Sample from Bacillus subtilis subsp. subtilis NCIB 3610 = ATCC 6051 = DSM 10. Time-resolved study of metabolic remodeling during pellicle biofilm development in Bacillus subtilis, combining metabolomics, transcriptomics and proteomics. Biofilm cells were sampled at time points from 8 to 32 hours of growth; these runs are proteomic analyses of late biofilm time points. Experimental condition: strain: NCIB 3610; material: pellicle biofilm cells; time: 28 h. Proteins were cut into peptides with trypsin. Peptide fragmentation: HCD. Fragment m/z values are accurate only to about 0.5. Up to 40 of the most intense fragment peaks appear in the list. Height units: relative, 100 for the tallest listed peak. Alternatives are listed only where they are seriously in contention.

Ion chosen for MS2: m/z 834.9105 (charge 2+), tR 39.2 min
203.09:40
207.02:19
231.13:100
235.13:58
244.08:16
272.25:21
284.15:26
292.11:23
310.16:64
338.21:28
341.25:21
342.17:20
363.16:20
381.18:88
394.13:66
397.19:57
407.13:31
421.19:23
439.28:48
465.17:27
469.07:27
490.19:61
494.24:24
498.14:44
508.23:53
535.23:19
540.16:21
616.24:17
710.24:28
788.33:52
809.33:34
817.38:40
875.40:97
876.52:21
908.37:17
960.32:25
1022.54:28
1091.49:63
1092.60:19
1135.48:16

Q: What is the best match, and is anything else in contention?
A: TEYALSEPNEQFIK (prob. 99%)

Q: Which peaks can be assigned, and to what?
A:
y3+ +FIK: 407.13
y4+ +Q: 535.23
y7+ +PNE: 875.40
y9+ +SE: 1091.49
b2+ +TE: 231.13
b3+ +Y: 394.13
b4+ +A: 465.17
a2+: 203.09
y7+ 13C: 876.52
y9+ 13C: 1092.60

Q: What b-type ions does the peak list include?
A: b2, b3 and b4.

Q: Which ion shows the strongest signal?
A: m/z 231.13 is assigned as b2+, that is, the first 2 residues (TE), charge 1+.

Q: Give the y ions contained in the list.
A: y3, y4, y7 and y9.

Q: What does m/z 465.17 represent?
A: m/z 465.17 is identified as b4+, representing the first 4 residues (TEYA), charge 1+.